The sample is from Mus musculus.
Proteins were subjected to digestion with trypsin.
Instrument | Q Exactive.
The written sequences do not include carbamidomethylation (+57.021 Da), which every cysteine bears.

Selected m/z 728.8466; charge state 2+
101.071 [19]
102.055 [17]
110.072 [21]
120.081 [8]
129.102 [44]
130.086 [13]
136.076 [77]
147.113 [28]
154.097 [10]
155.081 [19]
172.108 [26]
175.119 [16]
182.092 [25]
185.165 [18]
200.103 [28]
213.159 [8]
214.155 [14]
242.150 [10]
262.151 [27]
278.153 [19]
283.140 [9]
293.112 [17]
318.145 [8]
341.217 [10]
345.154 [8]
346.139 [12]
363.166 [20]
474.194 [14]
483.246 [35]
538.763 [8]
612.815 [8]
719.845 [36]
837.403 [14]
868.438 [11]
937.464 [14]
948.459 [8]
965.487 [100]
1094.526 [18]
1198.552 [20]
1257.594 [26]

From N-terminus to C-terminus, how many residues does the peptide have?
Its length is 11 residues.

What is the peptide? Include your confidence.
QAYEPCLERYK
Confidence: 0.99

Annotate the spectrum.
965.487 = y7, 136.076 = imm(Y), 129.102 = y1-H2O, 719.845 = p-H2O(2+), 483.246 = y7(2+), 200.103 = b2, 147.113 = y1, 1257.594 = y9, 172.108 = a2, 182.092 = b2-H2O, 363.166 = b3, 101.071 = a1, 1094.526 = y8, 102.055 = imm(E), 293.112 = int YE, 474.194 = b4-H2O, 130.086 = y1-NH3, 346.139 = b3-NH3, 868.438 = y6, 948.459 = y7-NH3, 345.154 = b3-H2O, 538.763 = y8-H2O(2+)

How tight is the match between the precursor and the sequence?
Against the calculated m/z of 728.8481, the error is -2.1 ppm.

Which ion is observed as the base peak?
mz=965.487; ion=y7; description=the last 7 residues (PCLERYK), charge 1+

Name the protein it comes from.
Unconventional myosin-Ib (Myo1b, P46735), residues 636 to 646.

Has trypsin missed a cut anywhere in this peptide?
Uncut after R9; total 1.